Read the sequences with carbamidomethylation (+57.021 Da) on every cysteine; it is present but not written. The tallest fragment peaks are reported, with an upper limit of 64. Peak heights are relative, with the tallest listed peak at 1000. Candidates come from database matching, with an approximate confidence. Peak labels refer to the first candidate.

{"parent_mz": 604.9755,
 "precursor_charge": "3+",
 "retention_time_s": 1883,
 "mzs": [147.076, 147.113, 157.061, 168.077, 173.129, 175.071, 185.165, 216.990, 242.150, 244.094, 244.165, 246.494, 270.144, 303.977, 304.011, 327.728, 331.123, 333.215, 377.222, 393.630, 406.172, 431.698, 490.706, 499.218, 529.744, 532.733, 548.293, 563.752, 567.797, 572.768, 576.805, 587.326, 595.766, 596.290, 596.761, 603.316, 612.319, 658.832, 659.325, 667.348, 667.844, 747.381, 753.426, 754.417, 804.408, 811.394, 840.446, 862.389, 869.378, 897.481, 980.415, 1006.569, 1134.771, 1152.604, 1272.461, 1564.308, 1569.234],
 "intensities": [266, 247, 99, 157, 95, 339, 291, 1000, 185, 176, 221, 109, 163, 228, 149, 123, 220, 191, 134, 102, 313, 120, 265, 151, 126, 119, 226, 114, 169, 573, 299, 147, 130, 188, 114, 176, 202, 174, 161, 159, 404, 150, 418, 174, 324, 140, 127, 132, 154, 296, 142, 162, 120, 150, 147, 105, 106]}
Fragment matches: {"147.11": "y1 +K", "333.22": "y3 +SV", "753.43": "y7", "377.22": "y7 2+", "897.48": "y9 +GS", "548.29": "y11 2+ +PT", "1152.60": "y12 +G", "576.81": "y12 2+", "612.32": "y13 2+ +A", "175.07": "b2 +SS", "567.80": "y12-H2O 2+", "603.32": "y13-H2O 2+", "667.35": "y14-H2O 2+", "667.84": "y14-NH3 2+", "157.06": "b2-H2O", "244.09": "b3-H2O", "331.12": "b4-H2O", "147.08": "a2"}
Suggested sequence: SSSSLQAGPTGSPSHVSVK
Est. probability: 99%
Formula: C75H125N23O29 | Calculated mass: 1811.9014 Da | Explained intensity: 36% | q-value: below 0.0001 | Observed mass: 1811.905 Da

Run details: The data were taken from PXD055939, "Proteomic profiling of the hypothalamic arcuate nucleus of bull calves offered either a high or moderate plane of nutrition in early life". The sample originates from Bos taurus. The sample: material: hypothalamic arcuate nucleus. Digestion was done with trypsin. The measurements used Q Exactive HF as the mass spectrometer and HCD for fragmentation.